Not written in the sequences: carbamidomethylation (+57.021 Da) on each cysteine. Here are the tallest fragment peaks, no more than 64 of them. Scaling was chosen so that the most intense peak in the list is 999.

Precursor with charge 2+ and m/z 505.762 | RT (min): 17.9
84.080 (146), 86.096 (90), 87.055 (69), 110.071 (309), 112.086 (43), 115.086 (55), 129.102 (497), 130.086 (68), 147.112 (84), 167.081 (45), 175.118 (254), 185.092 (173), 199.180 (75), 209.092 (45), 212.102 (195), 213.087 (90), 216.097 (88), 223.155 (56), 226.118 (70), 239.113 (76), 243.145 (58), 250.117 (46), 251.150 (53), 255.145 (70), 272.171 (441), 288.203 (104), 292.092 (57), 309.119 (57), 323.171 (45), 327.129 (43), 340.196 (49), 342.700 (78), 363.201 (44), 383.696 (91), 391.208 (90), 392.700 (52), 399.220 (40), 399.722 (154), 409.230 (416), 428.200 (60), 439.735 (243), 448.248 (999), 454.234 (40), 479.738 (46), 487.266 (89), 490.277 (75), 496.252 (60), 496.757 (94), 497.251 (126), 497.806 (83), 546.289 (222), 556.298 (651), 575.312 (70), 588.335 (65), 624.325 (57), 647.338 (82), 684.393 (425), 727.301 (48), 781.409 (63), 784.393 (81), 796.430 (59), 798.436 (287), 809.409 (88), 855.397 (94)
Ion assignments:
mz,ion
84.080,immonium K-NH3
87.055,immonium N
110.071,immonium H
112.086,immonium R-NH3
175.118,y1
185.092,a2
212.102,internal PN
213.087,b2
243.145,internal NK
255.145,y2-NH3
272.171,y2
309.119,b3-H2O
327.129,b3
340.196,internal PNK
342.700,y5++
391.208,y6-NH3++
399.722,y6++
409.230,y3
439.735,y7-NH3++
448.248,y7++
487.266,internal PNKF
496.757,prec-H2O++
497.251,prec-NH3++
556.298,y4
624.325,internal PNKFH
684.393,y5
781.409,y6-NH3
798.436,y6
Peptide call: DPNKFHPR [0.99]
Formula: C45H67N15O12; Monoisotopic mass: 1009.5094 Da; Intensity explained: 66%; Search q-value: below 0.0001; Precursor neutral mass: 1009.509 Da

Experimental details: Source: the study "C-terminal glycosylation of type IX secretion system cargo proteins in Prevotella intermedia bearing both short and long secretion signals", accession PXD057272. Sample species: Prevotella intermedia ATCC 25611 = DSM 20706. The sample: strain: ATCC 25611; medium: brain-heart infusion and tryptic soy broth with hemin, vitamin K and cysteine; time: 24 h growth. Proteolysis was carried out with trypsin. Tandem mass spectra were obtained on Orbitrap Fusion Lumos.